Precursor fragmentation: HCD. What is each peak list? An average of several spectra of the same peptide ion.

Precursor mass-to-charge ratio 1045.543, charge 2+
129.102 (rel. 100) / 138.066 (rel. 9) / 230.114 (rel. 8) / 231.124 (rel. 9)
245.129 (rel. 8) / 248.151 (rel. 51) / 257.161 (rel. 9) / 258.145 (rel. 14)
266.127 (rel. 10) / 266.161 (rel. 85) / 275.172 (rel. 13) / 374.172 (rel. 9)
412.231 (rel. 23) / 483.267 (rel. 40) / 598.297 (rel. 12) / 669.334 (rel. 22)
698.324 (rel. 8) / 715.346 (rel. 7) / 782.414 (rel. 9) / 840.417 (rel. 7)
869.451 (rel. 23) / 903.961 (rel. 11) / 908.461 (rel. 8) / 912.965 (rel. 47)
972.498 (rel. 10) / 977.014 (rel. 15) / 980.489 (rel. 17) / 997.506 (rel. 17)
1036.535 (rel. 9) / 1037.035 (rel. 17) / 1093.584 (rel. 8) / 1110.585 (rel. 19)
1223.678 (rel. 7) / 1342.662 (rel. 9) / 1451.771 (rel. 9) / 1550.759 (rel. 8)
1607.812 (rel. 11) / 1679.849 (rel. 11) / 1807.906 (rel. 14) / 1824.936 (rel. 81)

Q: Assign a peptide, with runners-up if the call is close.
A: HKPFENNLLQSIADAHQK
Estimated confidence: 0.99

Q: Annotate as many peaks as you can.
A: y1-H2O (129.102); b2 (266.161); y16 (1824.936); b2-H2O (248.151); y16 2+ (912.965); y4 (483.267); y8 (869.451); y3 (412.231); y6 (669.334); y10 (1110.585); prec-NH3 2+ (1037.035); y9 (997.506); b8 (980.489); y17 2+ (977.014); y16-NH3 (1807.906); y2-NH3 (258.145); y2 (275.172); y5 (598.297); b14 (1607.812); y16-H2O 2+ (903.961); int HQ (266.127); b17 2+ (972.498); prec-H2O 2+ (1036.535); y2-H2O (257.161); int PFE (374.172); y13 (1451.771); y7 (782.414); b9 (1093.584); b16 2+ (908.461); int PF (245.129); int PFENNL (715.346); y11 (1223.678)

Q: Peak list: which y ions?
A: y2, y3, y4, y5, y6, y7, y8, y9, y10, y11, y13, y16 and y17.